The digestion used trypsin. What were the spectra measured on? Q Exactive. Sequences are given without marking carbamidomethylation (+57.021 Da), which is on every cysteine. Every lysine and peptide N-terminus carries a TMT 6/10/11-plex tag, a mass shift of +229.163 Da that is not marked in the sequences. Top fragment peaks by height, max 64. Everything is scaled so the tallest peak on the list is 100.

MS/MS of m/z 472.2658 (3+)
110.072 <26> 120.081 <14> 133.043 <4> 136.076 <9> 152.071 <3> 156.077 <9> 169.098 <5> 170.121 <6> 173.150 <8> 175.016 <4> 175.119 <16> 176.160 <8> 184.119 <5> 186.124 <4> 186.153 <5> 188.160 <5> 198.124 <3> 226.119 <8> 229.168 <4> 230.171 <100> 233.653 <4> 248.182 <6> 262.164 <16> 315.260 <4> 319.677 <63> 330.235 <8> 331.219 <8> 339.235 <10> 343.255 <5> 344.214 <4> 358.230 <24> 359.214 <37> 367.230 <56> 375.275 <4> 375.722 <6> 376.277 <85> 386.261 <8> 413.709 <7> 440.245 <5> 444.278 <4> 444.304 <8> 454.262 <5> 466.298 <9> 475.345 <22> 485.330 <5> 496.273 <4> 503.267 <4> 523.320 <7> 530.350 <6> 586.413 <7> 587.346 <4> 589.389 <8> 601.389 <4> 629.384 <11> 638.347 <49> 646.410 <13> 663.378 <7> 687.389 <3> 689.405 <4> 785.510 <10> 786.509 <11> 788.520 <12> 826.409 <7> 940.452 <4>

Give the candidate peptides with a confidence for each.
1) HVGDMGNVK - 99%

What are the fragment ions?
230.171 is cleaved tag; 376.277 is y1; 319.677 is b4++; 367.230 is b1; 638.347 is b4; 110.072 is imm(H); 475.345 is y2; 262.164 is b3++; 646.410 is y4; 629.384 is y4-NH3; 339.235 is a1; 466.298 is b2; 589.389 is y3; 826.409 is b6; 523.320 is b3; 413.709 is b6++; 184.119 is b1++; 940.452 is b7; 233.653 is b2++

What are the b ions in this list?
b1, b2, b3, b4, b6 and b7.

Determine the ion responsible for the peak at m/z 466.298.
What appears at m/z 466.298 is b2, namely the first 2 residues (HV), charge 1+.

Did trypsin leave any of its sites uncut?
No, none.